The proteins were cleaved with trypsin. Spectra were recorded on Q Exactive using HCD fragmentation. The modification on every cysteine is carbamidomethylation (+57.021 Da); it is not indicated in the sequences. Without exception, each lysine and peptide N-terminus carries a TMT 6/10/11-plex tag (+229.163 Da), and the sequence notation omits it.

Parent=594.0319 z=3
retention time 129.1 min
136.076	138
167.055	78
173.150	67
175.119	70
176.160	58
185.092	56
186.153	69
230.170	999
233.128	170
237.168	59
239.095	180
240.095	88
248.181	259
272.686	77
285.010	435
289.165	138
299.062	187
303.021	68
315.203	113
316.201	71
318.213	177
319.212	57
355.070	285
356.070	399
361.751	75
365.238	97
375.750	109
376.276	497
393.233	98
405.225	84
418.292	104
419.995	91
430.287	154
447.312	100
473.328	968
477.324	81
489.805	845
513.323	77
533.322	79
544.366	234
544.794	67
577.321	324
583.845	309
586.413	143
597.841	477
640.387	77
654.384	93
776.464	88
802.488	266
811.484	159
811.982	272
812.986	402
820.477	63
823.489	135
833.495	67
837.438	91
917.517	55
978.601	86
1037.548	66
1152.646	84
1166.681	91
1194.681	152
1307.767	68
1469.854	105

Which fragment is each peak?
{"376.276": "y1+ +K", "473.328": "y2+ +P", "237.168": "y2++", "586.413": "y3+ +L", "802.488": "y5+ +SE", "917.517": "y6+ +N(+0.98)", "393.233": "b1+ +Y", "375.750": "b2++ +K", "978.601": "b4+ +LN(+0.98)", "489.805": "b4++", "533.322": "b5++ +S", "1194.681": "b6+ +E", "597.841": "b6++", "1307.767": "b7+ +L", "654.384": "b7++", "365.238": "a1+", "1166.681": "a6+", "136.076": "immonium Y", "230.170": "intact tag"}

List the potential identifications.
{"YKLN(+0.98)SELPK": "confident"}

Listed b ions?
b1, b2, b4, b5, b6 and b7.

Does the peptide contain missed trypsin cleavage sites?
1; cleavage was missed after K2.

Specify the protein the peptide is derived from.
Laminin subunit alpha-3 (LAMA3, Q16787), residues 2658 to 2666.

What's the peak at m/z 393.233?
Ion: b1+. m/z: 393.233. Corresponds to the first residue (Y), charge 1+.